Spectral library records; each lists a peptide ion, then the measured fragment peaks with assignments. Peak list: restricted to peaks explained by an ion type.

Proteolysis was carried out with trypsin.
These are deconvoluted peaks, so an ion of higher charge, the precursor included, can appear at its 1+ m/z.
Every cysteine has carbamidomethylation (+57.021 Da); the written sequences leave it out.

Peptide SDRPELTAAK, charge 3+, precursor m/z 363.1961
mz=102.055 int=0.042 imm. E
mz=112.087 int=0.040 imm. R-NH3
mz=129.102 int=0.599 y1-H2O+
mz=130.086 int=0.406 y1-NH3+
mz=147.113 int=1.000 y1+
mz=201.123 int=0.042 y2-NH3+
mz=218.150 int=0.076 y2+
mz=289.188 int=0.058 y3+
mz=359.167 int=0.051 b3+
mz=390.236 int=0.085 y4+
mz=557.266 int=0.032 a5+
mz=585.264 int=0.159 b5+
mz=885.510 int=0.036 y8+
Conf.: 0.99

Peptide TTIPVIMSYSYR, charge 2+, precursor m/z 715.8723
mz=136.076 int=0.082 imm. Y
mz=169.134 int=0.203 int. PV-CO
mz=175.107 int=0.034 a2+
mz=175.120 int=0.043 y1+
mz=183.150 int=0.029 int. IP-CO
mz=185.092 int=0.157 b2-H2O+
mz=187.144 int=0.045 int. TI-CO
mz=197.128 int=0.189 int. PV
mz=203.103 int=0.112 b2+
mz=211.145 int=0.026 int. IP
mz=215.139 int=0.025 int. TI
mz=298.176 int=0.114 b3-H2O+
mz=310.212 int=0.098 int. IPV
mz=588.273 int=0.038 y4+
mz=675.309 int=0.152 y5+
mz=806.350 int=0.258 y6+
mz=919.435 int=0.410 y7+
mz=1018.503 int=0.134 y8+
mz=1098.526 int=0.033 y9-NH3+
mz=1115.556 int=1.000 y9+
mz=1228.629 int=0.034 y10+
Conf.: 0.99